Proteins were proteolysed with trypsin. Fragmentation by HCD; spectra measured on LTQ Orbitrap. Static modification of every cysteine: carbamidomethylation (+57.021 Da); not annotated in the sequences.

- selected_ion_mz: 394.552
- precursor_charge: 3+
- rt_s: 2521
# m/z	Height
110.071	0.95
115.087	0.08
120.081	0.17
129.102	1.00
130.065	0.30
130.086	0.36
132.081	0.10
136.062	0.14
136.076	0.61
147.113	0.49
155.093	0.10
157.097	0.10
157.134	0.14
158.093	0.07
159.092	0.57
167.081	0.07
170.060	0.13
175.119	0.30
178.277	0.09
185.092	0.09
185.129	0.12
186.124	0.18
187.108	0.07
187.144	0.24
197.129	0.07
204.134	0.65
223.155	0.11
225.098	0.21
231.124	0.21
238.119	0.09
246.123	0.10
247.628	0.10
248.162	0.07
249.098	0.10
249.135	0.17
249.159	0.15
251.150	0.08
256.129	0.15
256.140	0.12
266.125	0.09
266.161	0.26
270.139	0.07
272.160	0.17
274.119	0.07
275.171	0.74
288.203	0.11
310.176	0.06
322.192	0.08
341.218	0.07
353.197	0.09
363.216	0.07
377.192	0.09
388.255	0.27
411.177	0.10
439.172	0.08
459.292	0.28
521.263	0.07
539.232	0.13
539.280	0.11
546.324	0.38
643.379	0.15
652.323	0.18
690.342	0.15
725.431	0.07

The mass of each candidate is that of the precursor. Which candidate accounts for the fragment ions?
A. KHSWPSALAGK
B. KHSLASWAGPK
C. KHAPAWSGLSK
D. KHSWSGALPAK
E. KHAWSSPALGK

Option A, KHSWPSALAGK.

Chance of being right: 99%
Fragment annotation: 147.113 y1, 204.134 y2, 275.171 y3, 388.255 y4, 459.292 y5, 546.324 y6, 643.379 y7, 322.192 y7++, 266.161 b2, 353.197 b3, 270.139 b4++, 129.102 y1-H2O, 130.086 y1-NH3, 186.124 y2-H2O, 187.108 y2-NH3, 249.135 b2-NH3, 521.263 b4-H2O, 157.097 int(PS-CO), 157.134 int(AL-CO), 167.081 int(PS-H2O), 185.092 int(PS), 185.129 int(AL), 225.098 int(HS), 238.119 int(PSA-H2O), 246.123 int(SW-CO), 256.129 int(PSA), 272.160 int(SAL), 274.119 int(SW), 411.177 int(HSW), 110.071 imm H, 159.092 imm W